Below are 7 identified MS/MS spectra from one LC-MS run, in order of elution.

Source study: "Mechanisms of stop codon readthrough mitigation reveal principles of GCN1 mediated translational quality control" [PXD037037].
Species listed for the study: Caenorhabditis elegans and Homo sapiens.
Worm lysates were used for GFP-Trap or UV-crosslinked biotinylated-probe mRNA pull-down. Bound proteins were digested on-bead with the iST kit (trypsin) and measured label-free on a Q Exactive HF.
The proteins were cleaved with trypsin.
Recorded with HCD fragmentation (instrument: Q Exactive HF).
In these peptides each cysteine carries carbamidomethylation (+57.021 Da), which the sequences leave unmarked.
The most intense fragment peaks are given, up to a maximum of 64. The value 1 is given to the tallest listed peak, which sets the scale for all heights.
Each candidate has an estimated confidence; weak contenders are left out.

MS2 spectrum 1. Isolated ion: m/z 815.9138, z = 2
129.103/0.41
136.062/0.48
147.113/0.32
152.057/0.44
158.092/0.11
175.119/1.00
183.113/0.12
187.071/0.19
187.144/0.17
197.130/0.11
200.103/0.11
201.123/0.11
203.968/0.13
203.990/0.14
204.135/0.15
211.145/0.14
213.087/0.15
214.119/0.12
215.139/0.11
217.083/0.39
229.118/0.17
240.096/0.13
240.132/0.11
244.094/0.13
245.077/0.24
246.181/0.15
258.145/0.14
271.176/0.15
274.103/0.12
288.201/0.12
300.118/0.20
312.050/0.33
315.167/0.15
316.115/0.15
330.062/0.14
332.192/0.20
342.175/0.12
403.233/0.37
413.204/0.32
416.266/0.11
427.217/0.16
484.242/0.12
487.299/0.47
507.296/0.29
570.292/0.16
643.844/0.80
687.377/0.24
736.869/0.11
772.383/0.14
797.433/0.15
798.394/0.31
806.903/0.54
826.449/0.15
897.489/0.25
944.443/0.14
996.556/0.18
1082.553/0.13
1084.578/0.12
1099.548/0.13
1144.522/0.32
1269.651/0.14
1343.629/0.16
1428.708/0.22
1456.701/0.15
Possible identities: {"ASGEGSEVARAEAQIR": "confident"}
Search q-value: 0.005 | Neutral mass: 1629.813 Da
Explained peaks: y1 (175.12) | y12^2 (643.84) | precursor-18^2 (806.90) | y4 (487.30) | b12 (1144.52) | y9^2 (507.30) | y8-17 (897.49) | y6 (687.38) | a15 (1428.71) | y9-17 (996.56) | b14 (1343.63) | y2-17 (271.18) | b15 (1456.70) | y7-17 (826.45) | y12-17 (1269.65) | b10 (944.44) | GEG internal (244.09) | SGE internal (274.10) | y2 (288.20) | y3 (416.27) | y1-17 (158.09) | y14^2 (736.87)

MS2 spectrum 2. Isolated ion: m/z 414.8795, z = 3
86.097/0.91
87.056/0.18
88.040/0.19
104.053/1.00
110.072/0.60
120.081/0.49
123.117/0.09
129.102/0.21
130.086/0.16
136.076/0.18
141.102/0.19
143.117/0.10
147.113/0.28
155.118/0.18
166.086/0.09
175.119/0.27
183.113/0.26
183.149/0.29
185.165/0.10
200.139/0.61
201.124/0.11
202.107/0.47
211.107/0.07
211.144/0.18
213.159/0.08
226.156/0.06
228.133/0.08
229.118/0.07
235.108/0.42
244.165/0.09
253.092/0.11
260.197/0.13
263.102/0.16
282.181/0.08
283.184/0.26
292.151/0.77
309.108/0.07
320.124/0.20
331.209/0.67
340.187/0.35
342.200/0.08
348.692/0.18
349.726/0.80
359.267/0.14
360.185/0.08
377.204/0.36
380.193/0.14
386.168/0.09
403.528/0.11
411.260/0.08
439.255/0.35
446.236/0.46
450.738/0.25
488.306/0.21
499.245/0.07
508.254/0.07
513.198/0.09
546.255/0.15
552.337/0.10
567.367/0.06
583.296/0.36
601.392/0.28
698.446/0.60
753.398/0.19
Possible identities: {"NLDFGLHDGVR": "confident"}
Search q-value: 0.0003 | Neutral mass: 1241.617 Da
Explained peaks: imm. L/I (86.10) | y5^2 (292.15) | y3 (331.21) | a2 (200.14) | imm. H (110.07) | imm. F (120.08) | y4 (446.24) | DF-28 internal (235.11) | y5 (583.30) | y7^2 (377.20) | y1 (175.12) | y8^2 (450.74) | DFG internal (320.12) | y7 (753.40) | imm. D (88.04) | y6^2 (348.69) | a1 (87.06) | DF internal (263.10) | LD-28 internal (201.12) | HD internal (253.09) | b2 (228.13) | LD internal (229.12) | y9^2 (508.25) | b2-17 (211.11) | y9-18^2 (499.25)

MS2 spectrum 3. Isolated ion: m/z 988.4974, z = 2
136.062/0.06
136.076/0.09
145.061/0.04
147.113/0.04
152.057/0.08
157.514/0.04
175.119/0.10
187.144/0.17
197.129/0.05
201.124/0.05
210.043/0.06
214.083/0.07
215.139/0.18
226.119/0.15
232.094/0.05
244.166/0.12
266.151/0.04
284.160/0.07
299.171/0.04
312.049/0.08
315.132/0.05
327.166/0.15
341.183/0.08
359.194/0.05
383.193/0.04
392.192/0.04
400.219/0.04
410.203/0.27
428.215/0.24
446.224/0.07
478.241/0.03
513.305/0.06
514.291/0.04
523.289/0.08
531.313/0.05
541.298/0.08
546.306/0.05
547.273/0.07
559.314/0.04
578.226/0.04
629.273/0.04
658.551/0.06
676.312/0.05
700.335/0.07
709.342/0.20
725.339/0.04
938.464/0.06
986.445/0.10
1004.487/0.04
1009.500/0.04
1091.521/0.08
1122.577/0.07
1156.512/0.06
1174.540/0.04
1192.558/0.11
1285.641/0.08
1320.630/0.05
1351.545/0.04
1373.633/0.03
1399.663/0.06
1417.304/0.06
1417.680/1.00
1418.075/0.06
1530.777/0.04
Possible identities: {"TLSGSIPQTSTNLEDSTPK": "confident"}
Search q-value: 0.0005 | Neutral mass: 1974.980 Da
Explained peaks: y13 (1417.68) | b5-18 (428.22) | y13^2 (709.34) | b2 (215.14) | a2 (187.14) | PQT internal (327.17) | PQ internal (226.12) | y2 (244.17) | y11 (1192.56) | y10 (1091.52) | b6-18 (541.30) | b4-18 (341.18) | b5 (446.22) | y13-18^2 (700.34) | SGS-18 internal (214.08) | y5 (547.27) | b3-18 (284.16) | y13-18 (1399.66) | b4 (359.19) | b2-18 (197.13) | a6 (531.31) | SGS internal (232.09) | y12 (1320.63) | y6 (676.31) | LS internal (201.12) | y1 (147.11) | y9 (1004.49) | SG internal (145.06) | b6 (559.31) | y14 (1530.78)

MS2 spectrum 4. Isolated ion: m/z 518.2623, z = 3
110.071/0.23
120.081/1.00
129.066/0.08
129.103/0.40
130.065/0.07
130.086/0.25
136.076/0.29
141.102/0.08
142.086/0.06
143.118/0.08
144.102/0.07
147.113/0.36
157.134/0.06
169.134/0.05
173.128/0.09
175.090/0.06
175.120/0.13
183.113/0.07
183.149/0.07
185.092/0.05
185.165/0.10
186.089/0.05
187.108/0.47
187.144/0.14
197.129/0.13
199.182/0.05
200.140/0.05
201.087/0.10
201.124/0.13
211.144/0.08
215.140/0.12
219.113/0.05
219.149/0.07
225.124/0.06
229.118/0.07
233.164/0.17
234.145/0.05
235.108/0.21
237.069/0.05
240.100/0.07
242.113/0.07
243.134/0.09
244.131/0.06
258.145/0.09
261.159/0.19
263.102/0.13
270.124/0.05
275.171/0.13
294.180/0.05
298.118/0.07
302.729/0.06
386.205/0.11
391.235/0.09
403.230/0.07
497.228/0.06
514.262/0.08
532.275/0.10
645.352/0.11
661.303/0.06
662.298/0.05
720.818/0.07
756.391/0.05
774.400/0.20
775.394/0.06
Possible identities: {"MASTAAFVELEQGAK": "probable"}
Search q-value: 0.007 | Neutral mass: 1551.765 Da
Explained peaks: imm. F (120.08) | y1-18 (129.10) | y1 (147.11) | y1-17 (130.09) | y7 (774.40) | y2-17 (201.12) | y3 (275.17) | y6 (645.35) | y4-17 (386.21) | y5 (532.28) | y3-17 (258.15) | y5-18 (514.26) | y4 (403.23) | TAA internal (244.13) | a2 (175.09) | y2-18 (200.14) | b7-18 (662.30) | y7-18 (756.39)

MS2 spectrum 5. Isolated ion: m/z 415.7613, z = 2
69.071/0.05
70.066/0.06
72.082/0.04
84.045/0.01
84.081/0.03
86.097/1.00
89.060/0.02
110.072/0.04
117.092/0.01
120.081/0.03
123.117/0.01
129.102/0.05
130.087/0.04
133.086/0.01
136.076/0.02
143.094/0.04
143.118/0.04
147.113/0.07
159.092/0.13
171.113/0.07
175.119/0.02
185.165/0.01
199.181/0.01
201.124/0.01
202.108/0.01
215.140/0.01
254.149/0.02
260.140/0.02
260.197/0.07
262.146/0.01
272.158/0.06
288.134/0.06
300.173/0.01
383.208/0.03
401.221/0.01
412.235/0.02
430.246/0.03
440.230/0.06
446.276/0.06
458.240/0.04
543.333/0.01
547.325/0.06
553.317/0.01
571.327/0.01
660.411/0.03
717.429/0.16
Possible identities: {"IGLTWIK": "confident"}
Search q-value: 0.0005 | Neutral mass: 829.508 Da
Explained peaks: imm. L/I (86.10) | y6 (717.43) | imm. W (159.09) | y2 (260.20) | y1 (147.11) | b2 (171.11) | TW internal (288.13) | y3 (446.28) | y4 (547.33) | y1-18 (129.10) | a2 (143.12) | GLTW internal (458.24) | y1-17 (130.09) | imm. K-17 (84.08) | LTW-18 internal (383.21) | y5 (660.41) | TW-28 internal (260.14) | LTW internal (401.22) | a5 (543.33) | b5 (571.33) | WI internal (300.17) | LT internal (215.14) | b5-18 (553.32)

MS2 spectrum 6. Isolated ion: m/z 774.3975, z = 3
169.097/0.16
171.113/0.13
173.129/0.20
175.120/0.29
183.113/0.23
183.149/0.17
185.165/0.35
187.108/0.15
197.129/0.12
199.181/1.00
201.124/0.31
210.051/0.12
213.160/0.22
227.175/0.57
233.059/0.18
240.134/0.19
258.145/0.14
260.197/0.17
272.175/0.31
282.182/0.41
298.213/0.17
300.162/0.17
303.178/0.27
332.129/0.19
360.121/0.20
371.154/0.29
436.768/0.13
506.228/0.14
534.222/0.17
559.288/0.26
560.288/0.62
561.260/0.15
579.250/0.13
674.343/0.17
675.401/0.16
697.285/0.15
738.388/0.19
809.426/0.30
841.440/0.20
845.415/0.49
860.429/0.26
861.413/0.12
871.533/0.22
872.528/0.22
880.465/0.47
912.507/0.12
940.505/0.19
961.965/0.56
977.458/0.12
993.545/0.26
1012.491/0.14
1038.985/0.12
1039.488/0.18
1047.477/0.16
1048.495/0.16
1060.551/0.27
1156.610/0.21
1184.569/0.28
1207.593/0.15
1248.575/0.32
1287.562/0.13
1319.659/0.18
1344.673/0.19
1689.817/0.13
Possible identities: {"LIATPGHTADHFSLWLQEER": "confident"}
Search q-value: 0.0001 | Neutral mass: 2320.171 Da
Explained peaks: a2 (199.18) | b2 (227.18) | y16^2 (961.97) | y1 (175.12) | y8 (1060.55) | y6 (860.43) | y10 (1344.67) | y18-17^2 (1039.49) | b3 (298.21) | y5 (674.34) | y4 (561.26) | y17^2 (1012.49) | PGHTAD internal (579.25) | y18-18^2 (1038.99)

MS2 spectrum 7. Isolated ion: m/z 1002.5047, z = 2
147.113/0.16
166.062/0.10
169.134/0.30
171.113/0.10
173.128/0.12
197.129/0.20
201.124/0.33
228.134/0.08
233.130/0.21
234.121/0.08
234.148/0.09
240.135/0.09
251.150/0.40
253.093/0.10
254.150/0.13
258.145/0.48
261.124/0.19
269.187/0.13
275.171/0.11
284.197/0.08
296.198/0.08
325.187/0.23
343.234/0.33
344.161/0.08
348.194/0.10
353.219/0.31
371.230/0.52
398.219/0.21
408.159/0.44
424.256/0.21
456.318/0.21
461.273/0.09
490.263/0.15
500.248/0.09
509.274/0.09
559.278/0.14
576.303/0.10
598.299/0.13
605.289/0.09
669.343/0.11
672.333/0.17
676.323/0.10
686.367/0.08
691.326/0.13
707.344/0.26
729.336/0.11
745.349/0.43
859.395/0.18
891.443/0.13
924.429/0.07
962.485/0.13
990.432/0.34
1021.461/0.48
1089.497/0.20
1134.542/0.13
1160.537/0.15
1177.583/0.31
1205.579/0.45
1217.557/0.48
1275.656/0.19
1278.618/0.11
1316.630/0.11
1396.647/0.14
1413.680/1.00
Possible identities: {"LHFAEMPGDVVAEVYAQK": "probable"}
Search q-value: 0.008 | Neutral mass: 2002.995 Da
Explained peaks: y2-17 (258.15) | b2 (251.15) | b3 (398.22) | y12 (1275.66) | y1 (147.11) | b13 (1396.65) | b5 (598.30) | y2 (275.17) | b6 (729.34) | y4 (509.27)